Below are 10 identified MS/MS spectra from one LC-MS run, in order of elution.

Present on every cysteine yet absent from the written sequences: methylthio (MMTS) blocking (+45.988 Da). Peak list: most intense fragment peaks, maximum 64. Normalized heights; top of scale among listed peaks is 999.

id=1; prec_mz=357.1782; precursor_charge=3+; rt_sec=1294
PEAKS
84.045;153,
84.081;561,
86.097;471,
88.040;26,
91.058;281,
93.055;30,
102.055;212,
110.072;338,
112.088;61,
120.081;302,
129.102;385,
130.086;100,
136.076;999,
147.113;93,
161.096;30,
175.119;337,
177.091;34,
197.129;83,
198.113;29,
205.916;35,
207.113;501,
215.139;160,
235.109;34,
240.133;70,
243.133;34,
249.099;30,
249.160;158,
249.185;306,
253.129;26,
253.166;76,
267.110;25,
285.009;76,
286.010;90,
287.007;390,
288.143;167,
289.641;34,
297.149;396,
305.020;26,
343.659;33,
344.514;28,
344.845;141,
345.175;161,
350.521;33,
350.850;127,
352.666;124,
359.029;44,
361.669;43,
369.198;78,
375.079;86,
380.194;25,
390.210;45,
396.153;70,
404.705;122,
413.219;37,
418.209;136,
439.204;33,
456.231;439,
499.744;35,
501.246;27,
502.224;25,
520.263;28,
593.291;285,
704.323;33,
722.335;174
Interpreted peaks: 84.045: imm(E-H2O) | 86.097: imm(L/I) | 102.055: imm(E) | 110.072: imm(H) | 112.088: imm(R-NH3) | 136.076: imm(Y) | 175.119: y1 | 207.113: a2 | 215.139: int LE-CO | 235.109: b2 | 243.133: int LE | 249.099: int EH-H2O | 267.110: int EH | 288.143: y5-H2O^2 | 297.149: y5^2 | 352.666: y6-H2O^2 | 361.669: y6^2 | 369.198: y3 | 380.194: int LEH | 418.209: y7^2 | 439.204: y4-NH3 | 456.231: y4 | 499.744: y8^2 | 593.291: y5 | 704.323: y6-H2O | 722.335: y6
Plausible peptides:
#1 AYLEHSGHR: firm, 99%
Precursor mass error: +2.5 ppm
Matched intensity: 56%
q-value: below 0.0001
Measured neutral mass: 1068.513 Da

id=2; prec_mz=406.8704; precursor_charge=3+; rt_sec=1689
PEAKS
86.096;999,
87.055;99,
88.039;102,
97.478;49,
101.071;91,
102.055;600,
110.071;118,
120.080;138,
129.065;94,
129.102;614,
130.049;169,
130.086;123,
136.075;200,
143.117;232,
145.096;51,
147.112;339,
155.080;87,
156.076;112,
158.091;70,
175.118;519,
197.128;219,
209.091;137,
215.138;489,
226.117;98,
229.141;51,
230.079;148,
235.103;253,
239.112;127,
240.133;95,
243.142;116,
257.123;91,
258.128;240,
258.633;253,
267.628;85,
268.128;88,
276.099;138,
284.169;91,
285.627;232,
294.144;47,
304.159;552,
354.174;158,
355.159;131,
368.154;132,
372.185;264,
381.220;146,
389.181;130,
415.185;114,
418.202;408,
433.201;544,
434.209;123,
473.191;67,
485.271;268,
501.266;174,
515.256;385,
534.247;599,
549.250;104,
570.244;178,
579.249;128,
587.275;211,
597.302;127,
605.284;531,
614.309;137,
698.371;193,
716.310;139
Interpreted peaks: 86.096: imm(L/I) | 87.055: a1 | 102.055: imm(E) | 158.091: y1-NH3 | 175.118: y1 | 226.117: b2-NH3 | 243.142: b2 | 267.628: y4^2 | 294.144: y5-H2O^2 | 304.159: y2 | 354.174: b3-H2O | 355.159: b3-NH3 | 372.185: b3 | 433.201: y3 | 485.271: b4 | 534.247: y4 | 587.275: y5-H2O | 605.284: y5 | 614.309: b5 | 716.310: y6-H2O
Plausible peptides:
#1 NKEIEATEER: firm, 99%
Precursor mass error: +0.5 ppm
Matched intensity: 45%
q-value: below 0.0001
Measured neutral mass: 1217.589 Da

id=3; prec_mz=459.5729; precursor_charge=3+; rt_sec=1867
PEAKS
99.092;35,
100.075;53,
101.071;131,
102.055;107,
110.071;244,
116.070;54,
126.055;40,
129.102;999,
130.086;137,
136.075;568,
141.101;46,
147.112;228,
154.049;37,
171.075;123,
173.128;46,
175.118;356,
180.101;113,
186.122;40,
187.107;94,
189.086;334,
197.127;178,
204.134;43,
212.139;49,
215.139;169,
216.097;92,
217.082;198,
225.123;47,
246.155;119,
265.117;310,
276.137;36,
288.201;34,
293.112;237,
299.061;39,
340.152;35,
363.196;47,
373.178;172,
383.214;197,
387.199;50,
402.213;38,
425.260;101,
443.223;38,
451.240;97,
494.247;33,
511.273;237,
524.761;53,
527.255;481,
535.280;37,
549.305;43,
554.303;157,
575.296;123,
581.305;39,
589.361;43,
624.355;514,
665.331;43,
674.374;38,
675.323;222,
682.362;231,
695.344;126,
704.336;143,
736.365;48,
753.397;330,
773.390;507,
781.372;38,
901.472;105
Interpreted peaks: 101.071: imm(Q) | 102.055: imm(E) | 110.071: imm(H) | 175.118: y1 | 288.201: y2 | 373.178: b3 | 425.260: y3 | 494.247: y9-NH3^2 | 527.255: b5 | 554.303: y4 | 665.331: y5-NH3 | 682.362: y5 | 695.344: b7 | 736.365: y6-NH3 | 753.397: y6
Plausible peptides:
#1 RSEPGPAQEHIR: firm, 99%
Precursor mass error: +0.9 ppm
Matched intensity: 27%
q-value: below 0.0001
Measured neutral mass: 1375.697 Da

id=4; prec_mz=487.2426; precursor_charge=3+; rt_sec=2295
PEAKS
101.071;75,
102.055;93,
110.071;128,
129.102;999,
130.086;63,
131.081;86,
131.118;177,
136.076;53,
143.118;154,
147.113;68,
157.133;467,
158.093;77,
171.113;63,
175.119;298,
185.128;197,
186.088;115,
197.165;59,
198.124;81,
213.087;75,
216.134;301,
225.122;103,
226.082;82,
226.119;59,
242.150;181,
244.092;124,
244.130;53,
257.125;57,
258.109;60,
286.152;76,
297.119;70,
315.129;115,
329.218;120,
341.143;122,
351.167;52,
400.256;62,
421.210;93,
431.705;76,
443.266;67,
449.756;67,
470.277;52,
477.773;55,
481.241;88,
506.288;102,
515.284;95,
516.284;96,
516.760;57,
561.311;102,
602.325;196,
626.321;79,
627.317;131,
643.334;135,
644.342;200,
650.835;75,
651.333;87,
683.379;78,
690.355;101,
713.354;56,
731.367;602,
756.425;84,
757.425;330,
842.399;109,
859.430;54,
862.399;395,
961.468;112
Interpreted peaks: 102.055: imm(E) | 157.133: a2 | 158.093: y1-NH3 | 175.119: y1 | 185.128: b2 | 244.130: y4-NH3^2 | 297.119: int ENA-H2O | 315.129: int ENA | 431.705: y8^2 | 481.241: y9^2 | 516.760: y10^2 | 561.311: y5 | 690.355: y6 | 862.399: y8 | 961.468: y9
Plausible peptides:
#1 ALENAVGDEGNSKR: firm, 99%
Precursor mass error: -0.2 ppm
Matched intensity: 26%
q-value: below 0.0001
Measured neutral mass: 1458.706 Da

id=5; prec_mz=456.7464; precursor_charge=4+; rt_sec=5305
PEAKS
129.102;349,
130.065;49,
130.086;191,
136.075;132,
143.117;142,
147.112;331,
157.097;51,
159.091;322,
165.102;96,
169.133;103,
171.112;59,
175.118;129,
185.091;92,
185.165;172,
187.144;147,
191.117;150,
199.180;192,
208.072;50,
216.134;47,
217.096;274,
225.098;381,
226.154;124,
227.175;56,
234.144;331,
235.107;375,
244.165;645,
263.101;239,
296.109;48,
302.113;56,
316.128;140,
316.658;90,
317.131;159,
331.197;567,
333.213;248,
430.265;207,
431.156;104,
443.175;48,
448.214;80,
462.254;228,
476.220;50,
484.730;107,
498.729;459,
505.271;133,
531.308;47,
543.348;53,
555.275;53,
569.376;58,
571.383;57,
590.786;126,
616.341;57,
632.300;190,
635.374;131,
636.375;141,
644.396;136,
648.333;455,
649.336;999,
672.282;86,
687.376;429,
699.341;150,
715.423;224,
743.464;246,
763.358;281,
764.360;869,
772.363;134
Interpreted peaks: 129.102: y1-H2O | 130.086: y1-NH3 | 136.075: imm(Y) | 147.112: y1 | 157.097: y3-H2O^2 | 225.098: b2 | 226.154: y2-H2O | 244.165: y2 | 331.197: y3 | 430.265: y4 | 498.729: b8^2 | 543.348: y5 | 555.275: b9^2 | 590.786: b10^2 | 644.396: y6
Plausible peptides:
#1 SHKDYVEHIATLVSPK: firm, 99%
Precursor mass error: -0.7 ppm
Matched intensity: 30%
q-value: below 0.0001
Measured neutral mass: 1822.956 Da
Looks chimeric with: FDWEVSK, charge 2, m/z 455.72; its peaks: 234.144: y2 | 263.101: b2 | 333.213: y3 | 462.254: y4 | 648.333: y5 | 763.358: y6

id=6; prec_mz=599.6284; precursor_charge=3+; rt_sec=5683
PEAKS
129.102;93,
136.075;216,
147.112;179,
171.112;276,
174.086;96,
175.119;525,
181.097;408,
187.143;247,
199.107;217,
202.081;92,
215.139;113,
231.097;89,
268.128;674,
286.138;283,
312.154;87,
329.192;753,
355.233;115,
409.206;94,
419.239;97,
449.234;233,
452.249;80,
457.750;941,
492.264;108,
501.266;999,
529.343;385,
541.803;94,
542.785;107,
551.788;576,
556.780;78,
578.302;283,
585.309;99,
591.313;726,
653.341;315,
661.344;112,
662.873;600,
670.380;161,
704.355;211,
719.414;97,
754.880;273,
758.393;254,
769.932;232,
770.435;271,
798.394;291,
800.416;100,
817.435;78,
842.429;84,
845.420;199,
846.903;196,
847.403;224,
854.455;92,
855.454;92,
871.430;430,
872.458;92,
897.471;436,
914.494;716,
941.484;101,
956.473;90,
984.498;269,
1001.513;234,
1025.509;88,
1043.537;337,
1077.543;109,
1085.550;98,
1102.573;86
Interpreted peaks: 174.086: a2 | 175.119: y1 | 202.081: b2 | 419.239: y3 | 704.355: y12^2 | 754.880: y13^2 | 798.394: y14^2 | 1077.543: y9
Plausible peptides:
#1 NSSTSSRPFSVNNPFR: good, 90%
Precursor mass error: +1.8 ppm
Matched intensity: 10%
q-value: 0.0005
Measured neutral mass: 1795.863 Da

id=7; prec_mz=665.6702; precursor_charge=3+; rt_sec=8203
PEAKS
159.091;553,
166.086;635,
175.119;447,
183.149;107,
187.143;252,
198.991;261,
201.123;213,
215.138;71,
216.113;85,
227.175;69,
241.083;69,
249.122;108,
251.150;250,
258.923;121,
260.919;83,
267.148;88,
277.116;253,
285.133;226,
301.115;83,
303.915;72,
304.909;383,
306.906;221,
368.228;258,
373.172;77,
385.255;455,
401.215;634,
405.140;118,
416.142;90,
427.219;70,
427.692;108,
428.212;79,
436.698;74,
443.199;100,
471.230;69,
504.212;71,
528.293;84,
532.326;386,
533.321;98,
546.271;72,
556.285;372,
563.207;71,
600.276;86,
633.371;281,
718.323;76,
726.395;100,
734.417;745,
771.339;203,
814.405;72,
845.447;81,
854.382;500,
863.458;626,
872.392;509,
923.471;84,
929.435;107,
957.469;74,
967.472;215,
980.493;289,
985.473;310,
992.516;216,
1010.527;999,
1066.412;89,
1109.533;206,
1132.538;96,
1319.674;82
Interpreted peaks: 175.119: y1 | 187.143: int TL-CO | 215.138: int TL | 249.122: int TF | 251.150: b2 | 277.116: int FE | 301.115: int EGN | 368.228: y3-NH3 | 385.255: y3 | 427.692: b8-H2O^2 | 436.698: b8^2 | 471.230: b4 | 532.326: y4 | 600.276: b5 | 633.371: y5 | 734.417: y6 | 771.339: b7 | 845.447: y7-H2O | 854.382: b8-H2O | 863.458: y7 | 872.392: b8 | 985.473: b9 | 992.516: y8-H2O | 1010.527: y8 | 1132.538: b10
Plausible peptides:
#1 LHGYEGNTLFETTFPIR: firm, 99%
Precursor mass error: -0.5 ppm
Matched intensity: 53%
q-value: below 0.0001
Measured neutral mass: 1993.989 Da

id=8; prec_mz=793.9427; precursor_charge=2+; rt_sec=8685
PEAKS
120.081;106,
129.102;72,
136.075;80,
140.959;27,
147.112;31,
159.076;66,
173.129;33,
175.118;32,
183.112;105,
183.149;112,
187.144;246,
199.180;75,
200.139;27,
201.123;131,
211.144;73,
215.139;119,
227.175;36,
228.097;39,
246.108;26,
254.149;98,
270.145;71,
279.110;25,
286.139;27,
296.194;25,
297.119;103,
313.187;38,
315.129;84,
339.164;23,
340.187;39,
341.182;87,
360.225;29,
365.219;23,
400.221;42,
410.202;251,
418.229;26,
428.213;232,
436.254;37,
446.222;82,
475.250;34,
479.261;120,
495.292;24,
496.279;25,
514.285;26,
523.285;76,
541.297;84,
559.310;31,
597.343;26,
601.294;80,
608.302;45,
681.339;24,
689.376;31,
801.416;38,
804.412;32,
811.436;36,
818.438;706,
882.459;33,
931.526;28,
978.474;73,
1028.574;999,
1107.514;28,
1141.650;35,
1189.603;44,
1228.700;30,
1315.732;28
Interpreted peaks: 120.081: imm(F) | 129.102: y1-H2O | 147.112: y1 | 159.076: int SA | 173.129: a2 | 183.112: b2-H2O | 183.149: int LP-CO | 200.139: y2-H2O | 201.123: b2 | 211.144: int LP | 228.097: int SAS-H2O | 246.108: int SAS | 254.149: b3-H2O | 340.187: int PIE | 341.182: b4-H2O | 365.219: y3 | 418.229: a5 | 428.213: b5-H2O | 446.222: b5 | 479.261: y4 | 541.297: b6-H2O | 559.310: b6 | 601.294: int PIENF | 608.302: y5 | 801.416: y7-NH3 | 818.438: y7 | 931.526: y8 | 1028.574: y9 | 1141.650: y10 | 1228.700: y11 | 1315.732: y12
Plausible peptides:
#1 ISASSLPIPIENFAK: firm, 99%
Precursor mass error: -0.4 ppm
Matched intensity: 66%
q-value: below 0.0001
Measured neutral mass: 1585.871 Da

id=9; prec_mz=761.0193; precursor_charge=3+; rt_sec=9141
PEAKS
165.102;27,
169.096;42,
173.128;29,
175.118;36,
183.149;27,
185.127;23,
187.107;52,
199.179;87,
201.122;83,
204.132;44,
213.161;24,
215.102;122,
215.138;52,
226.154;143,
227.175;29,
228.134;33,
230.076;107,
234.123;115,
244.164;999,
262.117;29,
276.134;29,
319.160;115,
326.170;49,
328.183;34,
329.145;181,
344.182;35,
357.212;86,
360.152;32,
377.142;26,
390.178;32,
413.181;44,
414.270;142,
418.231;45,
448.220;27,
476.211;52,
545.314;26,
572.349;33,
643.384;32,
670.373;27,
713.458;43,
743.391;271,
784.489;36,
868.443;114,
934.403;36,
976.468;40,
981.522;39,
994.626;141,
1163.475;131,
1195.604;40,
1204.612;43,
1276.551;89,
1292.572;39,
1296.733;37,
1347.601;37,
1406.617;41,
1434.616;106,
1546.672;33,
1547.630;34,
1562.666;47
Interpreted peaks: 187.107: a2 | 215.102: b2 | 226.154: y2-H2O | 244.164: y2 | 326.170: int LDP | 329.145: b3 | 357.212: int KLD | 377.142: int DNF | 390.178: int NFQ | 448.220: a4 | 476.211: b4 | 713.458: y6 | 784.489: y7 | 1292.572: y11 | 1406.617: y12
Plausible peptides:
#1 VDNFQSALNDCDEAIKLDPK: good, 90%
Precursor mass error: -1.8 ppm
Matched intensity: 42%
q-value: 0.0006
Measured neutral mass: 2280.036 Da

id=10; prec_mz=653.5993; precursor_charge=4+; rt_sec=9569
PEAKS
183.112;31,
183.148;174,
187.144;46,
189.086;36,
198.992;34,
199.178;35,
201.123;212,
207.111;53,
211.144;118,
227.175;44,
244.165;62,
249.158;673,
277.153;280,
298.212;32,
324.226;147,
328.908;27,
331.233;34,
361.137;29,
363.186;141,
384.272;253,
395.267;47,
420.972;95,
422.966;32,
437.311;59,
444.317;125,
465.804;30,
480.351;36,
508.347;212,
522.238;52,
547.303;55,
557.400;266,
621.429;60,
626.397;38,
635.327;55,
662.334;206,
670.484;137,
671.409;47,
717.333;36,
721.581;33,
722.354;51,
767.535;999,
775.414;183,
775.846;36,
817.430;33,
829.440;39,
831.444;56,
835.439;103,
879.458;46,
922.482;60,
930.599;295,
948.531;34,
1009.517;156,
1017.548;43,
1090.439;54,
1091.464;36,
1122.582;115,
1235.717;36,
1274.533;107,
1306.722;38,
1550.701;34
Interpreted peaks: 183.148: int PI-CO | 189.086: int ST | 199.178: int IL-CO | 211.144: int PI | 227.175: int IL | 249.158: a2 | 277.153: b2 | 298.212: int LLA | 324.226: int PIL | 331.233: y3 | 361.137: int STGD | 384.272: y7^2 | 437.311: int PILL | 444.317: y4 | 465.804: y8^2 | 508.347: int PILLA | 557.400: y5 | 621.429: int PILLAL | 670.484: y6 | 767.535: y7 | 775.846: b14-H2O^2 | 930.599: y8
Plausible peptides:
#1 YLSTGDVKEEEDTTIYPILLALK: good, 90%
Precursor mass error: +0.0 ppm
Matched intensity: 61%
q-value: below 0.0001
Measured neutral mass: 2610.368 Da
Looks chimeric with: TVNQAHAILSFIDAISEK, charge 3, m/z 653.02; its peaks: 201.123: b2 | 363.186: y3 | 547.303: y5 | 662.334: y6 | 722.354: b7 | 775.414: y7 | 835.439: b8 | 922.482: y8 | 1009.517: y9 | 1306.722: y12

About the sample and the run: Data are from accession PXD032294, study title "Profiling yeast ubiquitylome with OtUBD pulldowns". Source species: Saccharomyces cerevisiae. The sample: material: whole cell lysate, affinity pulldown eluate; medium: YPD; time: mid-exponential phase. Proteins were subjected to digestion with trypsin. Acquired on Q Exactive.